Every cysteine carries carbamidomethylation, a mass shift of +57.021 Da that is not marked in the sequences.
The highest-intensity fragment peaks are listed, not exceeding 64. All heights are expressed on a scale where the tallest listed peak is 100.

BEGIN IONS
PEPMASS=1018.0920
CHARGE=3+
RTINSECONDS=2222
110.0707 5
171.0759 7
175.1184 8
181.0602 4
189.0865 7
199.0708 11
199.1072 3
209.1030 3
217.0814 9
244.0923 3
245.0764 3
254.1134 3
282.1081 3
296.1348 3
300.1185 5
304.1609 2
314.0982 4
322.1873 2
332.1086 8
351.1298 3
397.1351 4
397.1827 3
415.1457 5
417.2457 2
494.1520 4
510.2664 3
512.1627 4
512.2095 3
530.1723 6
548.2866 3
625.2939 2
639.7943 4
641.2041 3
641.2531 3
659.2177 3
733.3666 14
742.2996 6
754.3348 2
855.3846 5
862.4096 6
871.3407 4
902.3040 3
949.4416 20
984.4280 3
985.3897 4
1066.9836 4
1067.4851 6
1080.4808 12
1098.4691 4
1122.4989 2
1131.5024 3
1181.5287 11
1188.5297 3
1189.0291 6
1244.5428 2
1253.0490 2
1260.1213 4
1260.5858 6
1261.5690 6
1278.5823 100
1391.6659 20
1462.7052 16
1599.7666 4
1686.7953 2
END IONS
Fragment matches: -
Leading candidate: none found
Observed mass: 3051.254 Da

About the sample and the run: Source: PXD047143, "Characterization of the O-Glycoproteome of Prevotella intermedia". Sample from Prevotella intermedia ATCC 25611 = DSM 20706. Conditions of this sample: strain: ATCC 25611. The protease here was trypsin. MS used: Orbitrap Fusion Lumos.